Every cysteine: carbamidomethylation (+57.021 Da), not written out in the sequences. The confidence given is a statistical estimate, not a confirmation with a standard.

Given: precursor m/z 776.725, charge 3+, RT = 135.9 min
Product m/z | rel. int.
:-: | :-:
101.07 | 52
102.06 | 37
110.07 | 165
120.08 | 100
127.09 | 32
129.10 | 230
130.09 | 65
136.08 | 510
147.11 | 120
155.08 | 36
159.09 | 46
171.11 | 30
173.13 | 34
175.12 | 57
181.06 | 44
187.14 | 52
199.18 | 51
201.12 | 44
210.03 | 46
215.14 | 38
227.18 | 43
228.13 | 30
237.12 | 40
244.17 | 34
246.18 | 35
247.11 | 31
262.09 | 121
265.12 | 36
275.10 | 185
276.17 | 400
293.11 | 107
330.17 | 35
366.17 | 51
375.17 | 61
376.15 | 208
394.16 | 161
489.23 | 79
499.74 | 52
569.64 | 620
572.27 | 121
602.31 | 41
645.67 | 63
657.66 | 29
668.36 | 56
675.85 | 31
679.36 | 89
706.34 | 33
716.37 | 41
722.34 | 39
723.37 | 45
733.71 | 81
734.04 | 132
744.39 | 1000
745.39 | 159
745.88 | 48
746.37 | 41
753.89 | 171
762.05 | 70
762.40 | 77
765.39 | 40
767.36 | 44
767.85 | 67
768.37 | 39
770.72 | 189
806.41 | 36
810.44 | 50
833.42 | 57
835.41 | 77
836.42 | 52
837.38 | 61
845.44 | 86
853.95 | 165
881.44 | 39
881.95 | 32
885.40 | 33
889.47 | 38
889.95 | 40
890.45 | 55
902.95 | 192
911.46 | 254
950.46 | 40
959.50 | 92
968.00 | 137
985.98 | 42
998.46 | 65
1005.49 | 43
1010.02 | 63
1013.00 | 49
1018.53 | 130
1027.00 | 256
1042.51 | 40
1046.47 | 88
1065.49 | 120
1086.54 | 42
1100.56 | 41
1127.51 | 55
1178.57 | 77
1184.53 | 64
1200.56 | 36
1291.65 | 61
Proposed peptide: [Acetyl]-SYTLDSLGNPSAYRRVTETR, probability 90%
PTMs: acetylation on the N-terminus | Molecular formula: C99H158N30O35 | Intensity explained: 55% | Bond coverage: 10 of 19 | From protein: Neurofilament medium polypeptide (NEFM, P07197) | Taxon: Homo sapiens | Stretches of unproven order: G8-N9, P10-E18
Peaks accounted for: 175.12 is y1; 276.17 is y2; 668.36 is y11++; 753.89 is y13++; 810.44 is y14++; 853.95 is y15++; 911.46 is y16++; 968.00 is y17++; 645.67 is y17+++; 1018.53 is y18++; 679.36 is y18+++; 733.71 is y19+++; 293.11 is b2; 394.16 is b3; 1027.00 is b18++; 744.39 is y6-NH3; 716.37 is y12-H2O++; 845.44 is y15-NH3++; 959.50 is y17-NH3++; 1010.02 is y18-NH3++; 275.10 is b2-H2O; 376.15 is b3-H2O; 489.23 is b4-H2O; 902.95 is b16-H2O++; 102.06 is a1; 265.12 is a2; 366.17 is a3; 770.72 is precursor-H2O+++; 171.11 is LG internal; 173.13 is SL-CO internal; 187.14 is TL-CO internal; 201.12 is SL internal; 215.14 is TL internal; 330.17 is TLD internal; 136.08 is immonium Y; 734.04 is y19+++ 13C

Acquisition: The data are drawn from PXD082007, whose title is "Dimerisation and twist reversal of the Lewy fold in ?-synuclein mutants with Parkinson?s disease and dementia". The sample is from Homo sapiens. The sample: material: brain; extract: sarkosyl-insoluble fraction; clinical group: Parkinson's disease; method: label-free LC-MS/MS, Q Exactive Plus. The enzyme used for digestion was trypsin. Fragmentation = HCD.